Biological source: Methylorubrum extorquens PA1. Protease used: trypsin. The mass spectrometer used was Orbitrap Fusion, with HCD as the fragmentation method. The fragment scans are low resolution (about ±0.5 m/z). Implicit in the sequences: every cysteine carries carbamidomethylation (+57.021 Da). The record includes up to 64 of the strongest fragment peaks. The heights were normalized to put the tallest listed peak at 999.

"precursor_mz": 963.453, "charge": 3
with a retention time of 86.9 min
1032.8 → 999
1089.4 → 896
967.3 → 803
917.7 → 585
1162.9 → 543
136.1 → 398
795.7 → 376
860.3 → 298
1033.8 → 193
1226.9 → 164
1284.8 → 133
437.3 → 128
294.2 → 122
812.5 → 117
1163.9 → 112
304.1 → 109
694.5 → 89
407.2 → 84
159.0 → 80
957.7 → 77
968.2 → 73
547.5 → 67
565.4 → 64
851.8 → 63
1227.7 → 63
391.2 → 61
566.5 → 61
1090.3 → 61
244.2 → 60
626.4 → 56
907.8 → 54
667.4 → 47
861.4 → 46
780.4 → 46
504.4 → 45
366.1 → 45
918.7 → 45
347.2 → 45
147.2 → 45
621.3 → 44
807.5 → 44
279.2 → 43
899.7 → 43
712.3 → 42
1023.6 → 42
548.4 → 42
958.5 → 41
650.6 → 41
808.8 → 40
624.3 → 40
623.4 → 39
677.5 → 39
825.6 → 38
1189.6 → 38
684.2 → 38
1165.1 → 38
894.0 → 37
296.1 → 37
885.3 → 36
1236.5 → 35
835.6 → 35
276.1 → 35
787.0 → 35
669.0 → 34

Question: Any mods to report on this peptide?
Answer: No, none to report.

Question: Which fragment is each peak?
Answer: y1 147.2 | y2 294.2 | y15++ 795.7 | y16++ 860.3 | y17++ 917.7 | y18++ 967.3 | y19++ 1032.8 | y20++ 1089.4 | y21++ 1162.9 | y22++ 1226.9 | b2 159.0 | b4 437.3 | b5 565.4 | b6 712.3 | b7 825.6 | b3-H2O 304.1 | b6-H2O 694.5 | immonium Y 136.1

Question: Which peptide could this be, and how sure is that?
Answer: ASYDQFLMVDEPEGGRADEGLQSVFK
Reliability: confident

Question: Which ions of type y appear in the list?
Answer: y1, y2, y15, y16, y17, y18, y19, y20, y21 and y22.

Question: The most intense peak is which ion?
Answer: m/z 1032.8 corresponds to y19++, i.e. the last 19 residues (MVDEPEGGRADEGLQSVFK), charge 2+.

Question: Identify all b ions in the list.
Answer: b2, b4, b5, b6 and b7.

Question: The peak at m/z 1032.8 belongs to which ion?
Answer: Assignment for m/z 1032.8: y19++, i.e. the last 19 residues (MVDEPEGGRADEGLQSVFK), charge 2+.